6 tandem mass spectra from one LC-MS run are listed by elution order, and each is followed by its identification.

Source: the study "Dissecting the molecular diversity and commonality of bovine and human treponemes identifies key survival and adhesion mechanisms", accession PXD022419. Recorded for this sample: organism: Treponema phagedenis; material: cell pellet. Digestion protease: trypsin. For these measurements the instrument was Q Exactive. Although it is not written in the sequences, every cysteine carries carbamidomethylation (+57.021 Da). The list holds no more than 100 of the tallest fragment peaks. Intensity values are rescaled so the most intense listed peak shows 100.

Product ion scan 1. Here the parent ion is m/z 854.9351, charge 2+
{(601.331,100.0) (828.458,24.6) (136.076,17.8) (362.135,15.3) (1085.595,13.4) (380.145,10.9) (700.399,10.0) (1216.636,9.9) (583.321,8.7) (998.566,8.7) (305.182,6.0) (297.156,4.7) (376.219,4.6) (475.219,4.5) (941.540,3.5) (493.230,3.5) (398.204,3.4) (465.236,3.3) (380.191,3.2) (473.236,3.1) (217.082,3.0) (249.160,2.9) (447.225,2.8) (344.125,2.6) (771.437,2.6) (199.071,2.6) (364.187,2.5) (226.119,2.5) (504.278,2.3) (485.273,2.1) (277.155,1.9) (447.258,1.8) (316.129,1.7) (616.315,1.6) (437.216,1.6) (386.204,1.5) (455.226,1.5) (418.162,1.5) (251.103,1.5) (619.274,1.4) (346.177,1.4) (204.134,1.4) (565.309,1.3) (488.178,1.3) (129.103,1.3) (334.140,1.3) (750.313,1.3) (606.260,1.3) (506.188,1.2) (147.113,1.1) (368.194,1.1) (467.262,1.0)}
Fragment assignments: 147.113 is y1 +K, 204.134 is y2 +G, 305.182 is y3 +T, 376.219 is y4 +A, 447.258 is y5 +A, 504.278 is y6 +G, 601.331 is y7 +P, 700.399 is y8 +V, 771.437 is y9 +A, 828.458 is y10 +G, 941.540 is y11 +I, 998.566 is y12 +G, 1085.595 is y13 +S, 1216.636 is y14 +M, 217.082 is b2 +ES, 380.145 is b3 +Y, 493.230 is b4 +I, 129.103 is y1-H2O, 583.321 is y7-H2O, 199.071 is b2-H2O, 362.135 is b3-H2O, 475.219 is b4-H2O, 606.260 is b5-H2O, 750.313 is b7-H2O, 465.236 is a4, 226.119 is internal PGA, 249.160 is internal YI-CO, 251.103 is internal SY, 277.155 is internal YI, 297.156 is internal PGAA, 346.177 is internal SYI-H2O, 364.187 is internal SYI, 398.204 is internal PGAAT, 455.226 is internal PGAATG, 136.076 is immonium Y
Shortlist:
#1 ESYIMSGIGAVPGAATGK [99%]
Calculated mass: 1707.8502 Da
Protein match: Pyruvate, phosphate dikinase (ppdK, A0A0B7GVS2)
Location: 405-422

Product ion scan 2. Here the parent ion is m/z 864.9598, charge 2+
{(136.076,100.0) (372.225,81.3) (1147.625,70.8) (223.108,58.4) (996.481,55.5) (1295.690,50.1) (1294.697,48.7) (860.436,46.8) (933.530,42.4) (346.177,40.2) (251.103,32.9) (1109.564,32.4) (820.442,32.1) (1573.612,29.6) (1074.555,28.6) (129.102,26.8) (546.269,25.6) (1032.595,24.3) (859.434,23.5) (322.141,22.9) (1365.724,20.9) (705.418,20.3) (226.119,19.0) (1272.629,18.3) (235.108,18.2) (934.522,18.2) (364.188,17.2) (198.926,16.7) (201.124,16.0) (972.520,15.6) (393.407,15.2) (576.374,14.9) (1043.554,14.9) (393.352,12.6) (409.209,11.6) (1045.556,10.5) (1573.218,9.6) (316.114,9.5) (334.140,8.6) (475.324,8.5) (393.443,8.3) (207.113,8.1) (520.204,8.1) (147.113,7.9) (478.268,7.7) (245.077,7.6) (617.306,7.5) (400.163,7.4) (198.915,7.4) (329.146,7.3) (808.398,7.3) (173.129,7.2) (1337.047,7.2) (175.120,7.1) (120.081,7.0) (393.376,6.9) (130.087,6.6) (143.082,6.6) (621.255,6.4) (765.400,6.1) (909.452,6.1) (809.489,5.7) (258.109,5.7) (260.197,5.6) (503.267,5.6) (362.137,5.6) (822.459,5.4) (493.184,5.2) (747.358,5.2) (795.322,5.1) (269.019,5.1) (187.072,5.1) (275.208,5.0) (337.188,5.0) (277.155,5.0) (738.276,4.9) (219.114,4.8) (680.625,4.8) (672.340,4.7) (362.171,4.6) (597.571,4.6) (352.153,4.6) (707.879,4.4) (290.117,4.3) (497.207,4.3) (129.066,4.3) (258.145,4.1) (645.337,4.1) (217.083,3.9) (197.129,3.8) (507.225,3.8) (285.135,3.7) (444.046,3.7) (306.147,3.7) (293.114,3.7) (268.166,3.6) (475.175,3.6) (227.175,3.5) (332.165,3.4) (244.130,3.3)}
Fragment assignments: 147.113 is y1 +K, 275.208 is y2 +K, 475.324 is y4 +SL, 576.374 is y5 +T, 705.418 is y6 +E, 820.442 is y7 +D, 933.530 is y8 +I, 1032.595 is y9 +V, 1147.625 is y10 +D, 1294.697 is y11 +F, 1365.724 is y12 +A, 201.124 is b2 +IS, 364.188 is b3 +Y, 129.102 is y1-H2O, 130.087 is y1-NH3, 346.177 is b3-H2O, 173.129 is a2, 322.141 is internal SYA, 334.140 is internal AFD, 362.171 is internal FDV, 497.207 is internal YAFD, 120.081 is immonium F, 136.076 is immonium Y, 1295.690 is y11 M+1
Shortlist:
#1 ISYAFDVIDETSLKK [99%]
Calculated mass: 1727.8982 Da
Further peaks fit a co-eluting peptide: AAADEYISTYVHFDK, 2+, precursor 865.41. Ions: 143.082 is b2, 329.146 is b4, 409.209 is y3, 546.269 is y4, 621.255 is b6, 645.337 is y5, 808.398 is y6, 909.452 is y7, 996.481 is y8, 1109.564 is y9, 1272.629 is y10

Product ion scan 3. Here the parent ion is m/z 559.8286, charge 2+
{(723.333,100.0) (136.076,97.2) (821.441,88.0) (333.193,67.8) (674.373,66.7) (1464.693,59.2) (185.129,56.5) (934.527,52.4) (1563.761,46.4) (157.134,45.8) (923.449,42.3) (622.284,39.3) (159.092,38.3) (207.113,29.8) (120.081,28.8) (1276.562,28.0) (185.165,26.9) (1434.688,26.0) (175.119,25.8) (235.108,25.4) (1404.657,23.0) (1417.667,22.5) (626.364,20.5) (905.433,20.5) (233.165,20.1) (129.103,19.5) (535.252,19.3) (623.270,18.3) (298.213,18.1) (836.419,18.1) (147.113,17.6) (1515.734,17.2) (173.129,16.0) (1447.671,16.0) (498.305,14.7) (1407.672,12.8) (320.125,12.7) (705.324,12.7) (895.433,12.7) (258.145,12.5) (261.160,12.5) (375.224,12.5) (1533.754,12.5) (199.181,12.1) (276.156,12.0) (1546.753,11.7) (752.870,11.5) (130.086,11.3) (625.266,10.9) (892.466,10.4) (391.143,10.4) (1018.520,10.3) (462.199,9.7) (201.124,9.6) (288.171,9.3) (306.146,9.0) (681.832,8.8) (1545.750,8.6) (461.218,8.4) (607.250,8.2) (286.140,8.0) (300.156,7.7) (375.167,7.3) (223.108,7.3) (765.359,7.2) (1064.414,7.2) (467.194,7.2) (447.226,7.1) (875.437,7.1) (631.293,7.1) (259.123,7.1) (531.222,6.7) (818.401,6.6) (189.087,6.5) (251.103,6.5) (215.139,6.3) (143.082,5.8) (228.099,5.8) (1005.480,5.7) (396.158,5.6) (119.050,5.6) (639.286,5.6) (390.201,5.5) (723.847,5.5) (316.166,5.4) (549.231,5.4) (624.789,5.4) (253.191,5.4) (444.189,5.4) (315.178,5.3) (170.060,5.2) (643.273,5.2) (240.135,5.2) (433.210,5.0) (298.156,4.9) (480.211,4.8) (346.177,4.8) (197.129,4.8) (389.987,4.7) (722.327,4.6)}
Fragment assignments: 147.113 is y1 +K, 276.156 is y2 +E, 375.224 is y3 +V, 674.373 is y6 +IGE, 821.441 is y7 +F, 934.527 is y8 +L, 185.129 is b2 +AL, 298.213 is b3 +L, 129.103 is y1-H2O, 130.086 is y1-NH3, 258.145 is y2-H2O, 157.134 is a2, 286.140 is internal GEV, 300.156 is internal IGE, 447.226 is internal FIGE, 120.081 is immonium F
Shortlist:
#1 ALLFIGEVEK [99%]
Calculated mass: 1117.6383 Da
Protein match: MerR family transcriptional regulator (FUT82_06240, A0A0B7GVA9)
Location: 2-11

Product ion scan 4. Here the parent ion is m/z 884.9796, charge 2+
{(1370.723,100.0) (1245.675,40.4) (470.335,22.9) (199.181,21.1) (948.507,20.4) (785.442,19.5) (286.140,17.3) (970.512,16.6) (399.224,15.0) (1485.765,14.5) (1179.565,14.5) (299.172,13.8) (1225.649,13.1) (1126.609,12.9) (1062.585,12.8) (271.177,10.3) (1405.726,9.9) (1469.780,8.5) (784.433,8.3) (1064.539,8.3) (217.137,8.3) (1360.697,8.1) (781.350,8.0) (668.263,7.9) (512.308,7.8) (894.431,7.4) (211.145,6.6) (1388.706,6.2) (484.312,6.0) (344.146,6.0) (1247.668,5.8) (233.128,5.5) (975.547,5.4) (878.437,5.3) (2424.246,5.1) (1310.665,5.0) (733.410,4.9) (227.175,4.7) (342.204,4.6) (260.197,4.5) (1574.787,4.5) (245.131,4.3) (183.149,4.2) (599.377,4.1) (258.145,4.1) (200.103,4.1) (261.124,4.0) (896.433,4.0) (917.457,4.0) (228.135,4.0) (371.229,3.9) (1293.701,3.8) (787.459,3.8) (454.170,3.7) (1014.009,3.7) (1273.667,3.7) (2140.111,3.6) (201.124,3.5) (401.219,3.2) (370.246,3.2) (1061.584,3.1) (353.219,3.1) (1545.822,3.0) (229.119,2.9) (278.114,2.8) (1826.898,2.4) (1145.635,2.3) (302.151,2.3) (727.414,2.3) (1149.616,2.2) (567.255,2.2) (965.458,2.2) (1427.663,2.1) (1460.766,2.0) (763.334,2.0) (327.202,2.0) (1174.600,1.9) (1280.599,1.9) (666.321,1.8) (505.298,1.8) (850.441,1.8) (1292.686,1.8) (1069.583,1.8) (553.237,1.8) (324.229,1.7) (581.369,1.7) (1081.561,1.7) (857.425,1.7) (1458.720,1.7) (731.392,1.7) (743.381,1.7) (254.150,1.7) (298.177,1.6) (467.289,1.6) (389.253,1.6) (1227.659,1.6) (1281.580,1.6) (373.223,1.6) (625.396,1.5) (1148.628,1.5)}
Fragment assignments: 389.253 is y3 +TLR, 787.459 is y7, 975.547 is y9 +ST, 1062.585 is y10 +S, 1225.649 is y11 +Y, 1388.706 is y12 +Y, 1485.765 is y13 +P, 743.381 is y13 2+, 271.177 is y2-NH3, 1247.668 is b12-H2O
Shortlist:
#1 GLLPYYSSTGIIDTLR [90%]
Calculated mass: 1767.9407 Da
Further peaks fit a co-eluting peptide: LIDGLILSGGHDVDPSLYGEEPLLK, 3+, precursor 884.14. Ions: 227.175 is b2, 260.197 is y2, 342.204 is b3, 399.224 is b4, 470.335 is y4, 512.308 is b5, 599.377 is y5, 625.396 is b6, 785.442 is y7, 948.507 is y8, 1061.584 is y9, 1148.628 is y10, 1245.675 is y11, 1360.697 is y12, 1405.726 is b14, 2424.246 is y23

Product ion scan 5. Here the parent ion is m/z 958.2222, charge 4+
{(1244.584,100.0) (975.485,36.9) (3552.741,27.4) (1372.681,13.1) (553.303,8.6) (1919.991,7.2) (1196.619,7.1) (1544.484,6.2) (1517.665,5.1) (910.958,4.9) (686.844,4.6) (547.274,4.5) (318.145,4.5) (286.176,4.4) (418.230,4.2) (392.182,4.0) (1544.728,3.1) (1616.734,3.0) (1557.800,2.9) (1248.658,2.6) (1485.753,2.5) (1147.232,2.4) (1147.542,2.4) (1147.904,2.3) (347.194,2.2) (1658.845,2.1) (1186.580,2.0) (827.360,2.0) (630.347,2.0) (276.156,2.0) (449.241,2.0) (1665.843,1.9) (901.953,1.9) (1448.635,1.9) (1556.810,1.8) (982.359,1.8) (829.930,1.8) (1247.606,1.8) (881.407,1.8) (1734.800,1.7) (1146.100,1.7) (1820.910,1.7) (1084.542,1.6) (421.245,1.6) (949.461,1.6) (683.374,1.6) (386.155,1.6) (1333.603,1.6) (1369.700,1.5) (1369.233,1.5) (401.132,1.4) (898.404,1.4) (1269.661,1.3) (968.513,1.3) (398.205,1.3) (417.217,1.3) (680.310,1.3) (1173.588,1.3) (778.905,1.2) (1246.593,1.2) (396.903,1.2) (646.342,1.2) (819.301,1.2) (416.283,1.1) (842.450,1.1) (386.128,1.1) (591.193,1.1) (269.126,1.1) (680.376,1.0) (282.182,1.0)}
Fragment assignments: 276.156 is y2 +EK, 347.194 is y3 +A, 418.230 is y4 +A, 547.274 is y5 +E, 646.342 is y6 +V, 975.485 is y9 +PMT, 1147.542 is y11 +GD, 1244.584 is y12 +P, 1372.681 is y13 +K, 686.844 is y13 2+, 1485.753 is y14 +L, 1556.810 is y15 +A, 778.905 is y15 2+, 1820.910 is y17 +YT, 910.958 is y17 2+, 1919.991 is y18 +V, 392.182 is b3 +YLD, 982.359 is b9, 901.953 is y17-H2O 2+, 286.176 is internal TAL, 398.205 is internal KPGD, 449.241 is internal SVVY, 1557.800 is y15 M+1
Shortlist:
#1 YLDSSEGDDISKETALSVVYTALKPGDPMTVEAAEK [90%]
Calculated mass: 3828.8503 Da
Protein match: DNA-directed RNA polymerase subunit beta (rpoB, A0A0B7GX19)
Location: 315-350

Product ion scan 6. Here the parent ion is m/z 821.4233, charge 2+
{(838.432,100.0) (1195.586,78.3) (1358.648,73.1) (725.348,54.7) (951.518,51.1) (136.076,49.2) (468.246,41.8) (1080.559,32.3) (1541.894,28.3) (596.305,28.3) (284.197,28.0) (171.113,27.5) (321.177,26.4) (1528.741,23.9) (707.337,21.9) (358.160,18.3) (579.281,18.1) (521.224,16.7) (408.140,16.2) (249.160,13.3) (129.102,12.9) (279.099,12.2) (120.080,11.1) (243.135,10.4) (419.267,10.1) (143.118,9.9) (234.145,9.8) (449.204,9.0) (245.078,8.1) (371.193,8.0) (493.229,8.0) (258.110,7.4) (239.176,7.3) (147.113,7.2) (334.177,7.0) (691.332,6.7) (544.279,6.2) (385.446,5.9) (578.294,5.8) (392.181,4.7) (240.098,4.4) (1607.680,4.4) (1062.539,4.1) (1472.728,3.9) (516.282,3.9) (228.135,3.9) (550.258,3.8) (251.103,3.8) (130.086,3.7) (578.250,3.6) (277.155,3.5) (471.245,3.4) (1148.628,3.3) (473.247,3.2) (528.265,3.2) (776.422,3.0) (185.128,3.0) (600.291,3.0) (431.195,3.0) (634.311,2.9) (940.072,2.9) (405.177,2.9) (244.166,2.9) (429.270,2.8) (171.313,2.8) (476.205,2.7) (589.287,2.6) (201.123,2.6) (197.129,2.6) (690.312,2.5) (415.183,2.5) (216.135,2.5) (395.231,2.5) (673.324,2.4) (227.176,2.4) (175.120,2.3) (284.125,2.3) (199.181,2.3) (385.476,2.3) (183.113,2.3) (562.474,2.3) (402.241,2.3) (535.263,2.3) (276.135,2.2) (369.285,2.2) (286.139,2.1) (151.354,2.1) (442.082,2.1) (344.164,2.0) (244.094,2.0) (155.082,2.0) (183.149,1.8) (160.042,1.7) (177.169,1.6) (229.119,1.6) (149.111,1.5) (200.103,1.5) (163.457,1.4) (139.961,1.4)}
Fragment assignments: 147.113 is y1 +K, 234.145 is y2 +S, 321.177 is y3 +S, 468.246 is y4 +F, 596.305 is y5 +Q, 725.348 is y6 +E, 838.432 is y7 +I, 951.518 is y8 +I, 1080.559 is y9 +E, 1195.586 is y10 +D, 1358.648 is y11 +Y, 171.113 is b2 +IG, 284.197 is b3 +L, 691.332 is b6 +YDE, 129.102 is y1-H2O, 130.086 is y1-NH3, 216.135 is y2-H2O, 578.294 is y5-H2O, 579.281 is y5-NH3, 707.337 is y6-H2O, 1062.539 is y9-H2O, 589.287 is y10-H2O 2+, 544.279 is b5-H2O, 673.324 is b6-H2O, 143.118 is a2, 199.181 is internal II-CO, 227.176 is internal II, 240.098 is internal EQ-H2O, 243.135 is internal EI, 245.078 is internal DE, 249.160 is internal LY-CO, 251.103 is internal YD-CO, 258.110 is internal EQ, 276.135 is internal QF, 277.155 is internal LY, 279.099 is internal YD, 334.177 is internal GLY, 358.160 is internal DEI, 371.193 is internal IEQ, 392.181 is internal LYD, 405.177 is internal EQF, 408.140 is internal YDE, 449.204 is internal GLYD, 471.245 is internal DEII, 521.224 is internal LYDE, 120.080 is immonium F, 136.076 is immonium Y
Shortlist:
#1 IGLYDEIIEQFSSK [99%]
Calculated mass: 1640.8298 Da
Protein match: Iron-containing alcohol dehydrogenase (bdhA, A0A0B7GZQ6)
Location: 45-58